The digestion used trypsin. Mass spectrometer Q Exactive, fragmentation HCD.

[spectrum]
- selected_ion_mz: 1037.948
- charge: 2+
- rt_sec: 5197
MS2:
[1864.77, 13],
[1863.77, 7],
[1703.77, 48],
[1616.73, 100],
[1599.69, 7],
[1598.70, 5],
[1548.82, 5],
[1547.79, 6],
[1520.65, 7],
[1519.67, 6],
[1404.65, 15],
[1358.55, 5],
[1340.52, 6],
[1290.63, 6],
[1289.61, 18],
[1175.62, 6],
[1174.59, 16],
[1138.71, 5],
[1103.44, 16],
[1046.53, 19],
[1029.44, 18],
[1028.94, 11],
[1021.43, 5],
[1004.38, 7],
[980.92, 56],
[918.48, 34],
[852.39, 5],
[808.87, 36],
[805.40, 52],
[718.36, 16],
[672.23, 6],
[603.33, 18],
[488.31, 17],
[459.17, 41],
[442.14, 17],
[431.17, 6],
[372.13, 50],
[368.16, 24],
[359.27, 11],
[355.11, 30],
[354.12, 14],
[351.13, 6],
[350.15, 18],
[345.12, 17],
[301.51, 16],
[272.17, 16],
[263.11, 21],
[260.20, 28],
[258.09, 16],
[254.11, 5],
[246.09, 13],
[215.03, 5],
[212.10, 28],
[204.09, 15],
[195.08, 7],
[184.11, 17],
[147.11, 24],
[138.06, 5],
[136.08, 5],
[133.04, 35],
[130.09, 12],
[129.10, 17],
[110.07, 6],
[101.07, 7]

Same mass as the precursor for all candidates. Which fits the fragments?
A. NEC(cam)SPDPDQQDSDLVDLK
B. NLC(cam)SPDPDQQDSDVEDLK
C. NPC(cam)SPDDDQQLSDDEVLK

Choice C (NPC(cam)SPDDDQQLSDDEVLK). b and y ions with a match: 3 for A, 6 for B and 22 for C.

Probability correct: 99%
Peaks accounted for: 101.07 is Q immonium | 129.10 is y1-H2O+ | 130.09 is y1-NH3+ | 133.04 is C(cam) immonium | 147.11 is y1+ | 184.11 is a2+ | 195.08 is b2-NH3+ | 212.10 is b2+ | 258.09 is internal-PC(cam) | 260.20 is y2+ | 345.12 is internal-PC(cam)S | 354.12 is b3-H2O+ | 355.11 is b3-NH3+ | 359.27 is y3+ | 372.13 is b3+ | 431.17 is a4+ | 442.14 is b4-NH3+ | 459.17 is b4+ | 488.31 is y4+ | 603.33 is y5+ | 672.23 is internal-PC(cam)SPDD | 718.36 is y6+ | 805.40 is y7+ | 808.87 is y14++ | 852.39 is y15++ | 918.48 is y8+ | 980.92 is y17++ | 1028.94 is p-H2O++ | 1029.44 is p-NH3++ | 1046.53 is y9+ | 1174.59 is y10+ | 1289.61 is y11+ | 1340.52 is b12-NH3+ | 1404.65 is y12+ | 1519.67 is y13+ | 1598.70 is y14-H2O+ | 1599.69 is y14-NH3+ | 1616.73 is y14+ | 1703.77 is y15+ | 1863.77 is y16+ | 1864.77 is y16+ M+1